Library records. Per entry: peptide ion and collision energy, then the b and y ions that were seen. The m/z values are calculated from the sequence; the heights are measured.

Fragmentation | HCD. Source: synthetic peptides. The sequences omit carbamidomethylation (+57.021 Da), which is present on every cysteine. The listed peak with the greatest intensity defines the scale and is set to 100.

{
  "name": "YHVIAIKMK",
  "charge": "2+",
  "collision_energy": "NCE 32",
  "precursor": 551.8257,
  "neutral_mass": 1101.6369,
  "productMz": [147.113, 278.153, 301.130, 400.198, 406.248, 470.294, 478.773, 513.282, 519.332, 584.319, 590.369, 697.403, 703.453, 802.522, 825.498, 939.581, 956.539],
  "h": [22, 15, 100, 36, 13, 37, 2, 4, 9, 11, 12, 8, 33, 50, 1, 1, 4],
  "label": ["y1", "y2", "b2", "b3", "y3", "y8++", "b8++", "b4", "y4", "b5", "y5", "b6", "y6", "y7", "b7", "y8", "b8"]
}

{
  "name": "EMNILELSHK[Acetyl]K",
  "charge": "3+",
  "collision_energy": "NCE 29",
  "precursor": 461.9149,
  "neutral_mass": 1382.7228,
  "productMz": [147.113, 227.642, 261.090, 271.158, 317.218, 327.700, 375.133, 392.222, 448.764, 454.277, 488.217, 505.306, 541.309, 562.327, 619.316, 627.847, 654.393, 783.436, 896.520],
  "h": [5, 3, 4, 6, 17, 17, 3, 27, 100, 18, 1, 21, 40, 31, 3, 4, 52, 45, 39],
  "label": ["y1", "y3++", "b2", "y4++", "y2", "y5++", "b3", "y6++", "y7++", "y3", "b4", "y8++", "y4", "y9++", "b10++", "y10++", "y5", "y6", "y7"]
}

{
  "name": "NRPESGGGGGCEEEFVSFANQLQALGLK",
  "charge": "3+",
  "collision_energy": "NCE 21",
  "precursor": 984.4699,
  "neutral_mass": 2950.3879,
  "productMz": [147.113, 260.197, 271.151, 317.218, 430.302, 492.795, 501.340, 528.314, 579.733, 584.279, 601.848, 629.398, 644.255, 645.364, 694.898, 708.776, 742.482, 768.433, 782.310, 831.844, 870.541, 875.360, 948.894, 1029.417, 1041.435, 1055.621, 1105.464, 1158.459, 1162.006, 1184.566, 1202.689, 1226.035, 1261.554, 1287.502, 1289.721, 1318.096, 1341.129, 1346.606, 1388.790, 1416.544, 1535.858, 1563.613, 1662.681],
  "h": [18, 7, 12, 78, 23, 3, 33, 3, 3, 4, 11, 32, 14, 14, 7, 44, 31, 4, 77, 100, 16, 51, 21, 3, 14, 68, 22, 5, 22, 3, 37, 16, 19, 5, 80, 33, 3, 6, 18, 8, 5, 7, 13],
  "label": ["y1", "y2", "b2", "y3", "y4", "y9++", "y5", "y10++", "b12++", "b5", "y11++", "y6", "b13++", "y12++", "y13++", "b14++", "y7", "y14++", "b15++", "b16++", "y8", "b17++", "b18++", "b11", "b20++", "y10", "b21++", "b12", "b22++", "y23++", "y11", "b23++", "b24++", "b13", "y12", "b25++", "y26++", "b26++", "y13", "b14", "y14", "b15", "b16"]
}